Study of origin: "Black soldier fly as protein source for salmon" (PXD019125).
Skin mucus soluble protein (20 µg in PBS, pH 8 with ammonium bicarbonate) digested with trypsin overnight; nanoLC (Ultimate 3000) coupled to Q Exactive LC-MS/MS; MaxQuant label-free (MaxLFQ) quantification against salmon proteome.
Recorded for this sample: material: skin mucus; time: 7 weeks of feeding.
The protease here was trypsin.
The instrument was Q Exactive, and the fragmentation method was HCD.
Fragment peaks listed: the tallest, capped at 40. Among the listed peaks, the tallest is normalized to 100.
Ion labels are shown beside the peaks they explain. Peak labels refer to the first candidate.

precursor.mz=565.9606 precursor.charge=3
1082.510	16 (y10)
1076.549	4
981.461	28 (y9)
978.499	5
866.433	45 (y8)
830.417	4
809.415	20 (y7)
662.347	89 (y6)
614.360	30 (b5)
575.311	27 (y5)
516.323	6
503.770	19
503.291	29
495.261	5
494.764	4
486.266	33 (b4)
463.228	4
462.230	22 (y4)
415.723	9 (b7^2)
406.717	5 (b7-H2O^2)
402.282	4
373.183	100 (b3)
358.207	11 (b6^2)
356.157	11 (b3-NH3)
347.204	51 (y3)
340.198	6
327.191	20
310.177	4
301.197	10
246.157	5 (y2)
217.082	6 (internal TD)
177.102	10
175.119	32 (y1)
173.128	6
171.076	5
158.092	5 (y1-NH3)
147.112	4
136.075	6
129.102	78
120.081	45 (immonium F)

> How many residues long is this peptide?
Residue count: 15.

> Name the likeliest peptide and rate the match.
RTDIKTDGFSLDTAR
ID confidence: 99%

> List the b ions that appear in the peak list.
b3, b4, b5, b6 and b7.

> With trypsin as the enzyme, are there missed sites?
2 left uncut: after R1 and K5.

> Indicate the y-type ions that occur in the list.
y1, y2, y3, y4, y5, y6, y7, y8, y9 and y10.